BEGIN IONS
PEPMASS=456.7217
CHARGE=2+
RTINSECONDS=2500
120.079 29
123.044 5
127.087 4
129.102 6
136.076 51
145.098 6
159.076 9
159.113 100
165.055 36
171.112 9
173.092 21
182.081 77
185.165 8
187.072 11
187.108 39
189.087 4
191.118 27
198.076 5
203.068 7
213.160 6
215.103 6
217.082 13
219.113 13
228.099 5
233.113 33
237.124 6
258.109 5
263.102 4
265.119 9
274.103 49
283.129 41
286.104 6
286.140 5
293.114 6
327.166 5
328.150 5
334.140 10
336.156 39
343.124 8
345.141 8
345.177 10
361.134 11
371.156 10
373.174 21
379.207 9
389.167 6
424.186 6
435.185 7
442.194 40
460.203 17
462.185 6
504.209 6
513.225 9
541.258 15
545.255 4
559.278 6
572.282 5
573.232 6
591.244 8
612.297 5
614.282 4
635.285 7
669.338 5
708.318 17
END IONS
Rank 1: SVSDAVATY - almost certain
Modified residues: none; Elemental formula: C39H61N9O16; Precursor error: +5.7 ppm; Share of listed intensity explained: 62%; Source protein: DNA polymerase epsilon catalytic subunit A (POLE, Q07864); Protein positions: 459-467; Observed mass: 911.429 Da
Fragment matches: [(182.081, "y1 +Y"), (283.129, "y2 +T"), (187.108, "b2 +SV"), (389.167, "b4 +SD"), (460.203, "b5 +A"), (559.278, "b6 +V"), (265.119, "y2-H2O"), (336.156, "y3-H2O"), (708.318, "y7-H2O"), (371.156, "b4-H2O"), (442.194, "b5-H2O"), (541.258, "b6-H2O"), (612.297, "b7-H2O"), (159.113, "a2"), (145.098, "internal-AT-CO"), (159.076, "internal-DA-CO"), (171.112, "internal-AV"), (173.092, "internal-AT"), (187.072, "internal-DA"), (203.068, "internal-SD"), (274.103, "internal-SDA"), (286.140, "internal-DAV"), (373.174, "internal-VSDA"), (136.076, "Y immonium")]

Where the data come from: The sample analysed here came from Homo sapiens. Experimental condition: strain: C1R.B*35:01; material: B-lymphoblastoid cells; genotype: transfected with HLA-B*35:01; treatment: uninfected; extract: HLA class I peptides immunopurified with W6/32 antibody; fraction: pool 1. Data were acquired on peptides that had not been treated with a protease. Measured on Q Exactive.